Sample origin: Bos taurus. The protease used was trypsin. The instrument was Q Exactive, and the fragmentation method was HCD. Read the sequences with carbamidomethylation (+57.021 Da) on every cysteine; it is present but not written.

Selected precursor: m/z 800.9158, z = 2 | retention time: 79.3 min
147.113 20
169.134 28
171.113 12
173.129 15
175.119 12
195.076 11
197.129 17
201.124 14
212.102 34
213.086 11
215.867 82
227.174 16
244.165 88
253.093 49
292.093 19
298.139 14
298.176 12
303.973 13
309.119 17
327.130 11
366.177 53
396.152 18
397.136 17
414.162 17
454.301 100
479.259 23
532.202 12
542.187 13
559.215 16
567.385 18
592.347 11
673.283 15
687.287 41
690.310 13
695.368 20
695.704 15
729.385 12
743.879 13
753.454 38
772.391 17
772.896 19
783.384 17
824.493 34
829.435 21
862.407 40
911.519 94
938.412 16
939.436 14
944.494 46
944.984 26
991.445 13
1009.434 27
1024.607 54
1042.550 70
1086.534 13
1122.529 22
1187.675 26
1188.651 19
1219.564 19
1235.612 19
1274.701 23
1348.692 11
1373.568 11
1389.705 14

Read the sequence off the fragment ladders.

The precursor ion at m/z 800.9158 carries charge 2+, so its neutral mass is 1599.817 Da.

y series, read from the C-terminus, beginning at water plus a proton (19.018):
y1 147.113: +128.095 = K
y2 244.165: +97.052 = P
y4 454.301: +210.136 = maybe L/I + P; order not shown
y5 567.385: +113.084 = L/I
y ion 753.454: +186.069 = maybe W, or A + D, or E + G; order not shown
y ion 824.493: +71.039 = A
y ion 911.519: +87.026 = S
y ion 1024.607: +113.088 = L/I
y ion 1187.675: +163.068 = Y
y ion 1274.701: +87.026 = S
Step from the last y ion to MH+: 326.12 = a gap consistent with Y + Y

b ladder, read from the N-terminal end, beginning with a proton (1.007):
b2 212.102: +211.095 = maybe N + P; order not shown
b3 327.130: +115.028 = D
b4 414.162: +87.032 = S
b6 690.310: +276.148 = maybe L/I + Y; order not shown

Combined: <gap 211.095>DSYLSA<gap 186.069>L<gap 210.136>PK. These steps give only the mass of each gap. I and L are not distinguished.

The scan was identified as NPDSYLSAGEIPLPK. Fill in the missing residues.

211.095 = NP (calculated 211.096)
186.069 = GE (calculated 186.064)
210.136 = PL (calculated 210.137)
Total: 1599.814 Da calculated, 1599.817 Da from the precursor.

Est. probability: 0.99
Assignments:
  147.11 y(1)
  173.13 int. LS-CO
  195.08 b(2)-NH3
  201.12 int. LS
  212.10 b(2)
  213.09 int. PD
  244.17 y(2)
  309.12 b(3)-H2O
  327.13 b(3)
  396.15 b(4)-H2O
  397.14 b(4)-NH3
  414.16 b(4)
  454.30 y(4)
  559.22 b(5)-H2O
  567.39 y(5)
  673.28 b(6)-NH3
  690.31 b(6)
  695.37 y(13)^2+
  753.45 y(7)
  824.49 y(8)
  911.52 y(9)
  1024.61 y(10)
  1187.68 y(11)
  1274.70 y(12)
  1389.71 y(13)
Another precursor seems to contribute: DHLLLATMEAMNGGK [z=2] - b(2) 253.09, b(3) 366.18, b(4) 479.26, b(5) 592.35, y(9) 938.41, y(11) 1122.53, y(12) 1235.61, y(13) 1348.69